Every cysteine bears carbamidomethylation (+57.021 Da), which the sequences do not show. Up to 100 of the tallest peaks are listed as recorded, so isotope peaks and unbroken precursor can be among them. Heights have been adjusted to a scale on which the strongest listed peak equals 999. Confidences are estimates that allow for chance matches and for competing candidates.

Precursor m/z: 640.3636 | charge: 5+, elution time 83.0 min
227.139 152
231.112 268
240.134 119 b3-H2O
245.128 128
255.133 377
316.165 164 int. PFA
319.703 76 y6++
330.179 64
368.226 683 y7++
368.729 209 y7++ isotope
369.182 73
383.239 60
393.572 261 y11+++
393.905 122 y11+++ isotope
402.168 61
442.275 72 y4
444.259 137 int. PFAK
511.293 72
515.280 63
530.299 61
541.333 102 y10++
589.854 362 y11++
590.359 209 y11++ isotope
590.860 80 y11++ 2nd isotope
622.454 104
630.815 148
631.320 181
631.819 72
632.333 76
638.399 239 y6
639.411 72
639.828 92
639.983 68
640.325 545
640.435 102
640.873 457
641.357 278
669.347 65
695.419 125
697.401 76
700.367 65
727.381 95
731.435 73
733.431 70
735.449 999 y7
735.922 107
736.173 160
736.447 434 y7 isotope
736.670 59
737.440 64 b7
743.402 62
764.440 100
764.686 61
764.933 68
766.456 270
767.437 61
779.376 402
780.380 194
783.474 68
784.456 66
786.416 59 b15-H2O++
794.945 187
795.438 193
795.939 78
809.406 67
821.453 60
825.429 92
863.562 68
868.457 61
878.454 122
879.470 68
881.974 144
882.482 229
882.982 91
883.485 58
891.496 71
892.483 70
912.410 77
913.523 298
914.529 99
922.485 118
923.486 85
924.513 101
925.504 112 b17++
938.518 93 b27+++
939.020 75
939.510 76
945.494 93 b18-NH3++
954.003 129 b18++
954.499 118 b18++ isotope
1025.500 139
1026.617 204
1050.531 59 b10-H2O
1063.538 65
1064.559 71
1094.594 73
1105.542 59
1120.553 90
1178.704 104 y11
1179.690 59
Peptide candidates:
1. GSLVH(+15.99)VKDTDIAVHTFLGIPFAKPPVGPLR - doubtful, 30%
2. GSLVHVKDTDIAVH(+15.99)TFLGIPFAKPPVGPLR - doubtful, 5%
Positional isomers that this scan does not fully resolve.
Precursor neutral mass: 3196.782 Da

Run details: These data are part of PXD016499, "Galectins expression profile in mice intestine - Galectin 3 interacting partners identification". Sampled organism(s): Mus musculus. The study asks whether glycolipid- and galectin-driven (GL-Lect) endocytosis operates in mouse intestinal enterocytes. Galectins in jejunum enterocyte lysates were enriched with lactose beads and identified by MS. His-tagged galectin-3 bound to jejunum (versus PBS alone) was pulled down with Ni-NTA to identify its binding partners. The proteins had been digested by trypsin. Fragmentation mode: HCD.